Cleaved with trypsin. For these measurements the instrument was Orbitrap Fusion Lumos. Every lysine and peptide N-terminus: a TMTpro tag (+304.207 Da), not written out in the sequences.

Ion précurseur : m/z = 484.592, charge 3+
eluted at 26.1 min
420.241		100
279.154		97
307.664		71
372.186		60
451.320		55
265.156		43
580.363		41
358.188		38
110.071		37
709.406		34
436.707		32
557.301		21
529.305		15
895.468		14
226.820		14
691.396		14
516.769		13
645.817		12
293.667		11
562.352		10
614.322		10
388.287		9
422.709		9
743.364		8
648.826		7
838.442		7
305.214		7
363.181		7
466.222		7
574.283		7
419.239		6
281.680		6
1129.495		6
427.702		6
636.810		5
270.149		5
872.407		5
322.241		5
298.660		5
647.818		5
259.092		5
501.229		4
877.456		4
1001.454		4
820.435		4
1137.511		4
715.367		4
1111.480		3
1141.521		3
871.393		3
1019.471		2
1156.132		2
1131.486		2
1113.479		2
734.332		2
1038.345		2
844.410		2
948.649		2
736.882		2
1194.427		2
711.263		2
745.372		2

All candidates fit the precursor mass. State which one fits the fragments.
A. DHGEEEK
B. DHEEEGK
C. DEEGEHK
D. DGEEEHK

DHGEEEK, choice A.

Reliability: 0.99
Ions assigned:
110.071,imm. H
259.092,EE internal
270.149,b2-H2O²⁺
279.154,b2²⁺
281.680,y2-H2O²⁺
298.660,b3-H2O²⁺
305.214,intact tag
307.664,b3²⁺
363.181,b4-H2O²⁺
372.186,b4²⁺
420.241,b1
427.702,b5-H2O²⁺
436.707,b5²⁺
451.320,y1
501.229,b6²⁺
516.769,y6²⁺
529.305,a2
557.301,b2
562.352,y2-H2O
580.363,y2
614.322,b3
691.396,y3-H2O
709.406,y3
715.367,a4
743.364,b4
820.435,y4-H2O
838.442,y4
844.410,a5
872.407,b5
877.456,y5-H2O
895.468,y5
1001.454,b6